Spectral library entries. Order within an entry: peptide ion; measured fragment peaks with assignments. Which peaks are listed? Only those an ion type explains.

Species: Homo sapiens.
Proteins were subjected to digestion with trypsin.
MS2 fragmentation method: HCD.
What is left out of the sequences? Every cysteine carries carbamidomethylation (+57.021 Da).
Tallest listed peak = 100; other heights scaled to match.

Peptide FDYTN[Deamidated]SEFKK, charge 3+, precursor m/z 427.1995
120.081 100 immonium F
129.102 15 y1-18
130.086 3 y1-17
136.076 35 immonium Y
147.113 5 y1
235.107 16 a2
237.123 12 int. YT-28
251.102 43 int. DY-28
263.102 12 b2
265.118 6 int. YT
275.208 6 y2
276.170 7 int. FK
279.097 9 int. DY
319.679 3 y5^2
332.108 3 int. N[Deamidated]SE
362.133 3 int. DYT-18
377.192 4 y6^2
380.145 3 int. DYT
418.711 3 y7-18^2
422.275 10 y3
479.173 3 int. N[Deamidated]SEF
500.244 2 y8-18^2
551.317 4 y4
557.756 4 y9-18^2
566.763 5 y9^2
638.350 15 y5
735.363 3 y6-18
753.377 33 y6
836.413 4 y7-18
854.424 29 y7
P(correct): 0.99